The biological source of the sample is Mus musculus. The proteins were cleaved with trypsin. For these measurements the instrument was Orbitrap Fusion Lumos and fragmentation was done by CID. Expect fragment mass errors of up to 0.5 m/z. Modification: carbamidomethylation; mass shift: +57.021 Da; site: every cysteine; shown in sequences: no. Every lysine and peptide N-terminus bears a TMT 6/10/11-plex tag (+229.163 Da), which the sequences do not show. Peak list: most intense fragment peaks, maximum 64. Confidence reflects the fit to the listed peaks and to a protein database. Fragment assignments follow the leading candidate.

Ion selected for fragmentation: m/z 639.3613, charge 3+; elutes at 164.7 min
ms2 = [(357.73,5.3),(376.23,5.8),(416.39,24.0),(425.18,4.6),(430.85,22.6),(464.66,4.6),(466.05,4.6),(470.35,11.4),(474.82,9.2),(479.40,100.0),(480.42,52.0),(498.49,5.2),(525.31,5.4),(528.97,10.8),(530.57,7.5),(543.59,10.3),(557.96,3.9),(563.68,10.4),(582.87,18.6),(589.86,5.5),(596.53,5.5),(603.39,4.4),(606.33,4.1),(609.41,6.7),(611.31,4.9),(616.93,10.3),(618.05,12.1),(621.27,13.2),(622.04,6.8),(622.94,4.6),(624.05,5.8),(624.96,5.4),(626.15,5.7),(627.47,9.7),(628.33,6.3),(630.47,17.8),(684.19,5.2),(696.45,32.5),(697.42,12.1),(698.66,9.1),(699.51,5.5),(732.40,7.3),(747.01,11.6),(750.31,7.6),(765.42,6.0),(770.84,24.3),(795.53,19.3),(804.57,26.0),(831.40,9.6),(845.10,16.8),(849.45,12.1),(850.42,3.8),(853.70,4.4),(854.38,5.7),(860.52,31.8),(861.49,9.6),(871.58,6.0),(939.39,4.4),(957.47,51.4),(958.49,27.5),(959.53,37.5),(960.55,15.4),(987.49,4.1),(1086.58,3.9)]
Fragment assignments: 630.47 y5, 430.85 y7(2+) +TE, 957.47 y8 +P, 479.40 y8(2+), 959.53 b7, 765.42 b12(2+), 871.58 b14(2+) +VL, 470.35 y8-H2O(2+), 525.31 b3-H2O, 528.97 y9(2+) or b8(2+), 860.52 b6 or y7, 958.49 y8 13C, 960.55 b7 13C
Candidate: LVTPGYVPTEQDVLR
Chance of being right: 90%
Modifications: only the fixed ones
Elemental formula: C84[13C]4H143N20[15N]O26
Error: +0.2 ppm
Cleavages seen: 5 of 14
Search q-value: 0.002
Protein match: Guanine nucleotide-binding protein G(t) subunit alpha-1 (Gnat1, P20612)
Position in protein: 158-172
Taxon: Mus musculus
Measured neutral mass: 1915.062 Da